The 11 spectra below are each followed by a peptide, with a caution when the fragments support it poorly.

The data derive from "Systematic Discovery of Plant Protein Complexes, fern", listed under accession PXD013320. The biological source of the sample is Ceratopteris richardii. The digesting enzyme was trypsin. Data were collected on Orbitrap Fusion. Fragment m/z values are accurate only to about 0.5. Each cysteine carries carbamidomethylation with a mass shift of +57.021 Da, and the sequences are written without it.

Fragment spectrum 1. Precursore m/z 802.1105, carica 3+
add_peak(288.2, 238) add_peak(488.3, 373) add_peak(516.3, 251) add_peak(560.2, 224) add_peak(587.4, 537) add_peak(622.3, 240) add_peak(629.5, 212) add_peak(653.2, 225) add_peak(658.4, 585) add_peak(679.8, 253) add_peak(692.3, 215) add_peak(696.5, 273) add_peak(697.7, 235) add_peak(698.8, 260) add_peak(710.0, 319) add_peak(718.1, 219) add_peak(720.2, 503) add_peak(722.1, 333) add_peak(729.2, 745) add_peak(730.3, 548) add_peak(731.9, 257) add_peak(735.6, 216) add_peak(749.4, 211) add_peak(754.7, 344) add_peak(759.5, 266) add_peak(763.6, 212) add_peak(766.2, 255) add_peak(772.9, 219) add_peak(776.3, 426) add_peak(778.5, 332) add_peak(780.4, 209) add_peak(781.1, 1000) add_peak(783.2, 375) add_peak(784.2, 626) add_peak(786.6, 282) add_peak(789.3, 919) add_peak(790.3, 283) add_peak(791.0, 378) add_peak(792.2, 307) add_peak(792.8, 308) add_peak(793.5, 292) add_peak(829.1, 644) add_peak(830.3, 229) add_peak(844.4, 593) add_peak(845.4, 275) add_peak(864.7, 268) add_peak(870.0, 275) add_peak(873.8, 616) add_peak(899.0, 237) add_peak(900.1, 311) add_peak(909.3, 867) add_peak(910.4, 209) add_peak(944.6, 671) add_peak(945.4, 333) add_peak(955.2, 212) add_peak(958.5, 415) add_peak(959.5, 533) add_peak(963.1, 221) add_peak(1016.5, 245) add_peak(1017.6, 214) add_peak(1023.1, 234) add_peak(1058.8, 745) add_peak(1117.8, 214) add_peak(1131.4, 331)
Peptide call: LDSTVISQPAIYVSSLAAVEALR isolated at M+1, 0.99
Backbone bonds with an ion: 11 of 22
Peak identities: 288.2 -> y2 +LR; 488.3 -> y4 +EA; 587.4 -> y5 +V; 658.4 -> y6 +A; 1016.5 -> y10; 696.5 -> y13++ +IYV; 731.9 -> y14++ +A; 780.4 -> y15++ +P; 944.6 -> y18++ +ISQ; 516.3 -> b5; 629.5 -> b6 +I; 873.8 -> b17++; 909.3 -> b18++ +A; 958.5 -> b19++ +V; 1023.1 -> b20++ +E; 1058.8 -> b21++ +A; 829.1 -> b16-H2O++; 864.7 -> b17-H2O++; 900.1 -> b18-H2O++; 844.4 -> b8 or y16++

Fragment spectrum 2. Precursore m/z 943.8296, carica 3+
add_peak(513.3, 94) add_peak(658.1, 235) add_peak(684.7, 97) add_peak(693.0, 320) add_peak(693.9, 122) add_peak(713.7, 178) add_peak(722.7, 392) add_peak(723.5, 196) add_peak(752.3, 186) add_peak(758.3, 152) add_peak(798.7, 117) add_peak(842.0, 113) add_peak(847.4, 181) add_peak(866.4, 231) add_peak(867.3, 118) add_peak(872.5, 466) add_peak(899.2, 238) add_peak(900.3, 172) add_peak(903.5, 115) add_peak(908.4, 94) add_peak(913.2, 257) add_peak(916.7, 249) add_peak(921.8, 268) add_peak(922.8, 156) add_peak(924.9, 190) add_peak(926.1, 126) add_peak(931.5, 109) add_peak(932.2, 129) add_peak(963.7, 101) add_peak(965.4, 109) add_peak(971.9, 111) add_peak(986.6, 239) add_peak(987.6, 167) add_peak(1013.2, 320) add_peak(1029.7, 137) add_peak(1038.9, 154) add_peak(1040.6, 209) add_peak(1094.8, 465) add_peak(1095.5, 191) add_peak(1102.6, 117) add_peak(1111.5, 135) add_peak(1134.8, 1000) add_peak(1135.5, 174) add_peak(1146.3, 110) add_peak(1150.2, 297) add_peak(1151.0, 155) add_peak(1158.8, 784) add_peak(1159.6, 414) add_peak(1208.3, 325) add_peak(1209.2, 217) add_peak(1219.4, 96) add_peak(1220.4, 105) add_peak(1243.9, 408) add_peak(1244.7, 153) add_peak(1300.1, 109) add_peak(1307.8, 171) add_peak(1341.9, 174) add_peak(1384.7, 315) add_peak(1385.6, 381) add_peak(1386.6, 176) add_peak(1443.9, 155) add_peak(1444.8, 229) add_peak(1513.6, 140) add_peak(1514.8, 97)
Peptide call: VTVRPPPGVVVNVEPSTLSFSQM(+15.99)NEK isolated at M+2, 0.90
Backbone bonds with an ion: 7 of 25
Peak identities: 752.3 -> y6; 899.2 -> y7 +F; 986.6 -> y8 +S; 1384.7 -> y12; 693.0 -> y12++; 1513.6 -> y13 +E; 903.5 -> b9; 658.1 -> b13++; 1443.9 -> b14 +E; 722.7 -> b14++; 921.8 -> b18++; 965.4 -> b19++ +S; 1038.9 -> b20++ +F; 1146.3 -> b22++ +SQ; 1029.7 -> b20-H2O++; 900.3 -> y7 iso1; 987.6 -> y8 iso1; 1514.8 -> y13 iso1

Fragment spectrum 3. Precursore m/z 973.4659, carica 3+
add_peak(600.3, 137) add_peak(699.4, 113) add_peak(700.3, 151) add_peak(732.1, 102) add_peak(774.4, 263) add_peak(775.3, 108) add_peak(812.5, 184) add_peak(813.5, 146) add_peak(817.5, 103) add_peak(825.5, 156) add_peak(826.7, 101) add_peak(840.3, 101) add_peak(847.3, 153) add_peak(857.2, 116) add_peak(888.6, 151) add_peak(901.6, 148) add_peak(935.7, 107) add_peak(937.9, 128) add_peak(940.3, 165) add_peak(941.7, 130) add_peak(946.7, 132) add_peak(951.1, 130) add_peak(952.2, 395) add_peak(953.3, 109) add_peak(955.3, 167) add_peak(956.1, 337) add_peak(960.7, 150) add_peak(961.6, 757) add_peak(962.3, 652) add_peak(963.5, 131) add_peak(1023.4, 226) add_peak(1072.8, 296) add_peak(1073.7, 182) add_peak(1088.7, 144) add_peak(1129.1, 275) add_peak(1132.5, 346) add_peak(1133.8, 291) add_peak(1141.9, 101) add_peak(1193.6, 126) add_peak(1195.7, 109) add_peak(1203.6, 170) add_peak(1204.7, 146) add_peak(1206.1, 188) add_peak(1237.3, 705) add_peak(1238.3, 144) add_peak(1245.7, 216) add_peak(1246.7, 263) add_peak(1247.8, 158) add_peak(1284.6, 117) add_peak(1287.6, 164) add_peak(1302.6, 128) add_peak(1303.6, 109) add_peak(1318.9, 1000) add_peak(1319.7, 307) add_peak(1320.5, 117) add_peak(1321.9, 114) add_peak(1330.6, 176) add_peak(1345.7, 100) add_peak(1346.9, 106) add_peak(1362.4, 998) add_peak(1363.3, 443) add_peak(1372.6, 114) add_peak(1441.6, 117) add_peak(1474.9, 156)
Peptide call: GHSYSEIVNESVIEAVDSLNPFM(+15.99)HAR isolated at M+1, 0.98
Backbone bonds with an ion: 10 of 25
Peak identities: 888.6 -> y7; 1088.7 -> y9 +SL; 901.6 -> y16++; 1023.4 -> y18++ +NE; 1129.1 -> y20++ +IV; 1193.6 -> y21++ +E; 1237.3 -> y22++ +S; 1318.9 -> y23++ +Y; 1362.4 -> y24++ +S; 1372.6 -> b25++; 774.4 -> y6 or b7; 1072.8 -> y19++ or b20++; 1203.6 -> y10 or b11; 1284.6 -> b12-H2O or y11-H2O; 1302.6 -> y11 or b12

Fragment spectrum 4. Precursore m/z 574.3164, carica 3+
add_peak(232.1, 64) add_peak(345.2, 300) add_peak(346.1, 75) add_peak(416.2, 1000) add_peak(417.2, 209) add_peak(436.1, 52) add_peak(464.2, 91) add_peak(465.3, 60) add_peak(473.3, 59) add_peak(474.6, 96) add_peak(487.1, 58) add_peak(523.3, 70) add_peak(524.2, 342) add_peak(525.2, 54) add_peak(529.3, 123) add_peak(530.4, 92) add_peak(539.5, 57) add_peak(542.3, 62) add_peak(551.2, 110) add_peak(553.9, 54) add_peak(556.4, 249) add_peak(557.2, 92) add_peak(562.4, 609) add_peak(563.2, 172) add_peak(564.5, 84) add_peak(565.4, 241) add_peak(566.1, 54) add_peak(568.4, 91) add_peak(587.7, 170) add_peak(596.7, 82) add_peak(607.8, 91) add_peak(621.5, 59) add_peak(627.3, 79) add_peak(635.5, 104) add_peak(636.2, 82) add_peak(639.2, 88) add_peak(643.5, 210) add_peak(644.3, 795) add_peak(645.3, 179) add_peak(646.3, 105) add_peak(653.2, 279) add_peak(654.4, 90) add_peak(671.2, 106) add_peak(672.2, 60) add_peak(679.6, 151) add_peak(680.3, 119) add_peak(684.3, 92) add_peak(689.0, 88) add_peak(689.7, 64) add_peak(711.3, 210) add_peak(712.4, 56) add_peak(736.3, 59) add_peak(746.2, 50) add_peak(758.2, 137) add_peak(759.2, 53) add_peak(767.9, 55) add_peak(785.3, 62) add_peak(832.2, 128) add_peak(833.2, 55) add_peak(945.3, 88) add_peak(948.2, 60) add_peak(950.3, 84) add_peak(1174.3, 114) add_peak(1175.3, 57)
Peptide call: EGIIQHATINN(+0.98)LAIGR, 0.75 / EGIIQHATIN(+0.98)NLAIGR, 0.20
Peak identities (top candidate): 232.1 -> y2 +GR; 345.2 -> y3 +I; 416.2 -> y4 +A; 529.3 -> y5 +L; 644.3 -> y6 +N(+0.98); 758.2 -> y7 +N; 711.3 -> y13++; 474.6 -> y13+++; 767.9 -> y14++ +I; 539.5 -> b10++; 596.7 -> b11++ +N(+0.98); 653.2 -> b12++ +L; 689.0 -> b13++ +A; 627.3 -> y6-NH3; 524.2 -> b5-NH3; 473.3 -> b9-H2O++; 587.7 -> b11-H2O++; 736.3 -> b14-H2O++; 568.4 -> prec-H2O+++; 417.2 -> y4 iso1; 525.2 -> b5-NH3 iso1; 645.3 -> y6 iso1; 759.2 -> y7 iso1

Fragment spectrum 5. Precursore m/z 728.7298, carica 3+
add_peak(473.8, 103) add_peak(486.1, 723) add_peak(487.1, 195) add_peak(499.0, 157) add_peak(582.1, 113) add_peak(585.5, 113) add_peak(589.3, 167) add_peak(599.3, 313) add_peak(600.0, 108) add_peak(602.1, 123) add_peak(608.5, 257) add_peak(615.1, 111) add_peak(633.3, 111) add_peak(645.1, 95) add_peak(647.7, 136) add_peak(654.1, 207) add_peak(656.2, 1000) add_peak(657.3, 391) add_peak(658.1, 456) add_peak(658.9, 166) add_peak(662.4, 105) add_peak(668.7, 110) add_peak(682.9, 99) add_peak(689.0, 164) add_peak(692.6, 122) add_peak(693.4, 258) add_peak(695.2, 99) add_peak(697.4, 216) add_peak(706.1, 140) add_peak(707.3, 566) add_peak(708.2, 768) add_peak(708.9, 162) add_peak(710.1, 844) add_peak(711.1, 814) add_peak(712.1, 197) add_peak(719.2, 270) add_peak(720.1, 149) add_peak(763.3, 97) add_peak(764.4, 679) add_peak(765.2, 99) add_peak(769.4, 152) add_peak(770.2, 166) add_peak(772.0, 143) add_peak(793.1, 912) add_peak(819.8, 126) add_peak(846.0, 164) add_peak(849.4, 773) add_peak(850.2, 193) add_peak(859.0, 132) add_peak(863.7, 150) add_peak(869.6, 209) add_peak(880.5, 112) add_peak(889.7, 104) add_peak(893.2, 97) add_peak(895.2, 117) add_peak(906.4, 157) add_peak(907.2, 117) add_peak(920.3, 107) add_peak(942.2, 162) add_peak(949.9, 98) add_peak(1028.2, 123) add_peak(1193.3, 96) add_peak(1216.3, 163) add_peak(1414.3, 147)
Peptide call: LFLPDADGNSADVVLGLPTLR isolated at M+1, 0.90
Backbone bonds with an ion: 6 of 20
Peak identities: 486.1 -> y4; 599.3 -> y5 +L; 656.2 -> y6 +G; 769.4 -> y7 +L; 1216.3 -> b12; 608.5 -> b12++; 658.1 -> b13++ +V; 708.2 -> b14++ +V; 793.1 -> b16++ +LG; 849.4 -> b17++ +L; 764.4 -> b15++ or y15++; 487.1 -> y4 iso1

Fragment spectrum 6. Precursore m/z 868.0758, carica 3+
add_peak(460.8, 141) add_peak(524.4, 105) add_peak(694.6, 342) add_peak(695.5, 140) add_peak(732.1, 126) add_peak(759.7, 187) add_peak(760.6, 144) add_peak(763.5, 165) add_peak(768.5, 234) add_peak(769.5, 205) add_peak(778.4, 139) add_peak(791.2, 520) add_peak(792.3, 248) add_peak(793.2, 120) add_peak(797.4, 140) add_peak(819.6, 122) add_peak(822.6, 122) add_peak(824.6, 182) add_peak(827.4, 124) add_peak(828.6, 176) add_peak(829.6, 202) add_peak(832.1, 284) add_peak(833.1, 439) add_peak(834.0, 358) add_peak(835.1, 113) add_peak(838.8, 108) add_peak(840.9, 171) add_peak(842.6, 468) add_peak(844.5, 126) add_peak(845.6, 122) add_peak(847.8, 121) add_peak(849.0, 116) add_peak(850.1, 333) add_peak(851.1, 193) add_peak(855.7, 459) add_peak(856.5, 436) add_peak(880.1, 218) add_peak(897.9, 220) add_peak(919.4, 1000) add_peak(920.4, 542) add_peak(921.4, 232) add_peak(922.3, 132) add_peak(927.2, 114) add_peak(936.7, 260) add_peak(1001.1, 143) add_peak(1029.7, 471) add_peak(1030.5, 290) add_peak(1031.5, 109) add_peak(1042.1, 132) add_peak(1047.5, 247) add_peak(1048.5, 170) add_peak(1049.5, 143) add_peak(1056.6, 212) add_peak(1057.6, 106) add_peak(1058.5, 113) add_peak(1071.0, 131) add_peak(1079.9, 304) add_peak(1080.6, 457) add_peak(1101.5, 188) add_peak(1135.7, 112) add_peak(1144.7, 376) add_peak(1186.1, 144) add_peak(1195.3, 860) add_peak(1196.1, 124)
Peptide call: VNTETGEIGGVFESIQPSDTDLGSK, carrying a sodium ion in place of a proton (+21.982 Da) at an undetermined site, 0.90
Peak identities: 919.4 -> y9; 1047.5 -> y10 +Q; 524.4 -> y10++; 880.1 -> y17++; 936.7 -> y18++ +I; 1001.1 -> y19++ +E; 1029.7 -> y20++ +G; 1079.9 -> y21++ +T; 1144.7 -> y22++ +E; 1195.3 -> y23++ +T; 844.5 -> b8; 778.4 -> b15++; 842.6 -> b16++ +Q; 827.4 -> b8-NH3; 920.4 -> y9 iso1; 1048.5 -> y10 iso1

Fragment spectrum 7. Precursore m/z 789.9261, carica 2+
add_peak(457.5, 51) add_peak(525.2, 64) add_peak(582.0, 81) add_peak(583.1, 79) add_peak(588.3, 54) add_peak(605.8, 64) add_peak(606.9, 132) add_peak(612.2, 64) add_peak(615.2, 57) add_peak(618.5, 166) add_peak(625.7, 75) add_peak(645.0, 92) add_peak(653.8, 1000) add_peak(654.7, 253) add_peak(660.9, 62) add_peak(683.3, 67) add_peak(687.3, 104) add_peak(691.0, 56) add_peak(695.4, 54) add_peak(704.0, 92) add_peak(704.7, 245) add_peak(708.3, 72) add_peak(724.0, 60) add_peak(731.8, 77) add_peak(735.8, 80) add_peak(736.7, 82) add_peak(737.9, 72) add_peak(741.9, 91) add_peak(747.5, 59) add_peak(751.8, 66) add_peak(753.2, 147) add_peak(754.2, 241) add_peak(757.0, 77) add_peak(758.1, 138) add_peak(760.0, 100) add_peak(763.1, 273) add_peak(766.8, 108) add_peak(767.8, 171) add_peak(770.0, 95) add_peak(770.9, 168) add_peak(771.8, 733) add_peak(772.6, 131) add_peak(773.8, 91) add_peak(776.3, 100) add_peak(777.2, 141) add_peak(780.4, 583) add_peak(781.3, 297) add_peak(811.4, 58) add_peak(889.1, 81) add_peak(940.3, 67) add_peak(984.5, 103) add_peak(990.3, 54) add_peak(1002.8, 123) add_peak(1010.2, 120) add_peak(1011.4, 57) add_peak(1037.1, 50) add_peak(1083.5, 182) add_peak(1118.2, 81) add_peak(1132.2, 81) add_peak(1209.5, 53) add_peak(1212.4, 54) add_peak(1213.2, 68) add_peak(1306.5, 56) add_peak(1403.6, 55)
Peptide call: VATPAQAQEVHASLR isolated at M+1, 0.95
Backbone bonds with an ion: 4 of 14
Peak identities: 811.4 -> y7; 653.8 -> y12++; 704.7 -> y13++ +T; 1403.6 -> b14; 780.4 -> prec-H2O++

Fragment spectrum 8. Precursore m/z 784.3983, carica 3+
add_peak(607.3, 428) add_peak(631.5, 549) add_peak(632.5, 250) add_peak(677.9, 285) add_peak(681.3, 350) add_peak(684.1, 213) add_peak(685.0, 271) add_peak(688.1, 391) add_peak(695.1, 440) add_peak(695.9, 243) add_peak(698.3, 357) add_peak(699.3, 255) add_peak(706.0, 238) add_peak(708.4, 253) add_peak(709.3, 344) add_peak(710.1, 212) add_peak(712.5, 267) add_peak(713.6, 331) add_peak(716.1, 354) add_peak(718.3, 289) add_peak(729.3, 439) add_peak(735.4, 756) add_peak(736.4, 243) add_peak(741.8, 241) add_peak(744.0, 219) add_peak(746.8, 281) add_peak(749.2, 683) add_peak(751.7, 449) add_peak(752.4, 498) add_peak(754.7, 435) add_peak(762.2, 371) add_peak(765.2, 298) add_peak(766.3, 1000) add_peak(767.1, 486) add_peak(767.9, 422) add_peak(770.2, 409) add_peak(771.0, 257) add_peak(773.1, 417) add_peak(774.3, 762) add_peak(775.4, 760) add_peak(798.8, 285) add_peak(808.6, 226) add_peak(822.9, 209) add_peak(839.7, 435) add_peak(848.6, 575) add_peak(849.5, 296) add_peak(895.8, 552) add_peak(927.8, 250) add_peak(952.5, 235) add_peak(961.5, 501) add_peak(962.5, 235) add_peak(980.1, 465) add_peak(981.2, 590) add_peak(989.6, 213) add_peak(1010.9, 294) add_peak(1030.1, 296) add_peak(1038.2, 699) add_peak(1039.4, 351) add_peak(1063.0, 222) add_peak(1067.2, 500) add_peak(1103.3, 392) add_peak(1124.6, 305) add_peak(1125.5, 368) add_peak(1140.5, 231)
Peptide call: AGFDGIELHGGN(+0.98)GYLLQEFLAK isolated at M+1, 0.65
Peak identities: 607.3 -> y5; 735.4 -> y6 +Q; 848.6 -> y7 +L; 961.5 -> y8 +L; 1124.6 -> y9 +Y; 706.0 -> y13++; 774.3 -> y14++ +H; 895.8 -> y16++ +EL; 1038.2 -> y19++ +DGI; 1140.5 -> y21++ +GF; 751.7 -> b15++; 808.6 -> b16++ +L; 1010.9 -> b19++ +QEF; 1067.2 -> b20++ +L; 736.4 -> y6 iso1; 849.5 -> y7 iso1; 962.5 -> y8 iso1

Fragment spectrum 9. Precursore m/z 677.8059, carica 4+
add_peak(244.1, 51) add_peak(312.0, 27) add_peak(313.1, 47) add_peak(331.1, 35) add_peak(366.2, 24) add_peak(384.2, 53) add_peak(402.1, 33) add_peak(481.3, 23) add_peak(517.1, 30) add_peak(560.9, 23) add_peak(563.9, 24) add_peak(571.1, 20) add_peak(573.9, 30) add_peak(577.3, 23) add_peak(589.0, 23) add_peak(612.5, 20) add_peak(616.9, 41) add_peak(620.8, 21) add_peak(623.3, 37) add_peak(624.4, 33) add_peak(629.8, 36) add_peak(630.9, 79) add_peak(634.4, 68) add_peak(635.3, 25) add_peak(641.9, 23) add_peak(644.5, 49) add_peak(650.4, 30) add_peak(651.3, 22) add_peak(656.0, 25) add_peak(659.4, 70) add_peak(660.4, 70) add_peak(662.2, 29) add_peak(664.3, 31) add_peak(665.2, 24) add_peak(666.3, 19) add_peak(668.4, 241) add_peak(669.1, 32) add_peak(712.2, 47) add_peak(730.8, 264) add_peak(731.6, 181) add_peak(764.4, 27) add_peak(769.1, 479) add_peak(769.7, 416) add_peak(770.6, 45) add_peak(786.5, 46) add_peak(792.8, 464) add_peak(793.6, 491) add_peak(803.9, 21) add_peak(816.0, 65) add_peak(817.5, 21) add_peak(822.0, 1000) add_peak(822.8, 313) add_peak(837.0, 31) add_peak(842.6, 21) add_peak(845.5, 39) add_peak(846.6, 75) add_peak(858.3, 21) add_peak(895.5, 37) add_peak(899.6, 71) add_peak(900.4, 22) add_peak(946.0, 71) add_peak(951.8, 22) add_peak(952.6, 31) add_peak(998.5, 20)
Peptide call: DGASADGSRPGECGNNYVLYPVDHR isolated at M+2, 0.98
Backbone bonds with an ion: 9 of 24
Peak identities: 623.3 -> y5; 786.5 -> y6 +Y; 899.6 -> y7 +L; 998.5 -> y8 +V; 730.8 -> y19+++; 769.1 -> y20+++ +D; 792.8 -> y21+++ +A; 822.0 -> y22+++ +S; 244.1 -> b3 +DGA; 331.1 -> b4 +S; 402.1 -> b5 +A; 817.5 -> b9; 900.4 -> y7 iso1

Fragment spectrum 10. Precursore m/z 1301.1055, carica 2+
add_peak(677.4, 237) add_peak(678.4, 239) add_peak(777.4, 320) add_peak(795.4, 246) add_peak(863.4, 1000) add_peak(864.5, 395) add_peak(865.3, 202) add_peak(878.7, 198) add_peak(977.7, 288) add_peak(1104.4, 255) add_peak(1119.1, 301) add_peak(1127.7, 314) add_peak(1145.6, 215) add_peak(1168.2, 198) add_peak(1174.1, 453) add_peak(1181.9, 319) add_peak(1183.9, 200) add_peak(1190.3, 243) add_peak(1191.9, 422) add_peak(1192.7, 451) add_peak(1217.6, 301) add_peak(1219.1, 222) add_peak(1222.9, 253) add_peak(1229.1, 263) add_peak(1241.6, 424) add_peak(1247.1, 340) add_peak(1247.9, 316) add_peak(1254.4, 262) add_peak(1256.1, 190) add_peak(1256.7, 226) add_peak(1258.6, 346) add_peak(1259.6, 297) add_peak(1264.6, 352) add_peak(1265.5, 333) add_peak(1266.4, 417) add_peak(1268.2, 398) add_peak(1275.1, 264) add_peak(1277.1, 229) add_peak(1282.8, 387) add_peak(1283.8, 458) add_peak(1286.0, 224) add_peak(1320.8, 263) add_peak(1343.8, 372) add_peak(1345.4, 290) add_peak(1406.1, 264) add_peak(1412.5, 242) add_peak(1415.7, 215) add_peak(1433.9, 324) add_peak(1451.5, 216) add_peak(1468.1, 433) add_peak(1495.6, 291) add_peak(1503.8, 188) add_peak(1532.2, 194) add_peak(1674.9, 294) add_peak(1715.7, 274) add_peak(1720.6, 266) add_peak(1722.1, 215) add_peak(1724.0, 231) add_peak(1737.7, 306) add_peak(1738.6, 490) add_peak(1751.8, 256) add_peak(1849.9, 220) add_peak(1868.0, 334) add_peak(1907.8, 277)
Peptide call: AFLESGEDDSDDQSQISVFEILR isolated at M+1, 0.80
Peak identities: 677.4 -> y5; 863.4 -> y7 +SV; 1104.4 -> y9 +QI; 1751.8 -> y15; 1737.7 -> b16; 1849.9 -> y16-NH3; 1720.6 -> b16-NH3; 1191.9 -> y10 or y21++; 864.5 -> y7 iso1

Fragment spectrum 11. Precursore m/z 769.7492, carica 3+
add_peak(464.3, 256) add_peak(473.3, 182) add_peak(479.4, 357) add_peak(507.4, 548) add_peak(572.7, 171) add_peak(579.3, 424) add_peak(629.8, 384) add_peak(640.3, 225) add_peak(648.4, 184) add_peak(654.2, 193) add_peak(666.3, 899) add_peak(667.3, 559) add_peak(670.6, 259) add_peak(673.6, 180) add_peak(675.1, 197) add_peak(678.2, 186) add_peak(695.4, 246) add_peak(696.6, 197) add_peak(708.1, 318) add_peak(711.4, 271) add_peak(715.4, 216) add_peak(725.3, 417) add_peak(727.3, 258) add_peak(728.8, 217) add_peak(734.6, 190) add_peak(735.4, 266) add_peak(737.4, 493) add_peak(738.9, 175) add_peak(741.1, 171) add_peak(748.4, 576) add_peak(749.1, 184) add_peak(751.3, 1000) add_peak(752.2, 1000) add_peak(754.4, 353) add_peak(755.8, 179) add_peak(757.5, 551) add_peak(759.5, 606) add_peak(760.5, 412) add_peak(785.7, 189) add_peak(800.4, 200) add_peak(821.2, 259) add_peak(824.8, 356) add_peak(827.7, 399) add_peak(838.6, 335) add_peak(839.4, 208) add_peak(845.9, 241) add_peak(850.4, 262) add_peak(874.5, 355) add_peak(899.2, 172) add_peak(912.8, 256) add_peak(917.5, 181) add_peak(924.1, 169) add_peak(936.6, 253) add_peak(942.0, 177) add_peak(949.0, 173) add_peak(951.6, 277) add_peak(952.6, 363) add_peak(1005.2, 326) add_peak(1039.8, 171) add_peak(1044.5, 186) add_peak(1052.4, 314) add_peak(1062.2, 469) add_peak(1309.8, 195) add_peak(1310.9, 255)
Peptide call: ALLQDIAIITGAEFIASDLGM(+15.99)K isolated at M+1, 0.99
Backbone bonds with an ion: 10 of 21
Peak identities: 464.3 -> y4; 579.3 -> y5 +D; 666.3 -> y6 +S; 737.4 -> y7 +A; 850.4 -> y8 +I; 678.2 -> y13++; 1005.2 -> y19++; 725.3 -> b7; 838.6 -> b8 +I; 951.6 -> b9 +I; 1309.8 -> b13; 785.7 -> b15++ +FI; 821.2 -> b16++ +A; 839.4 -> b8 iso1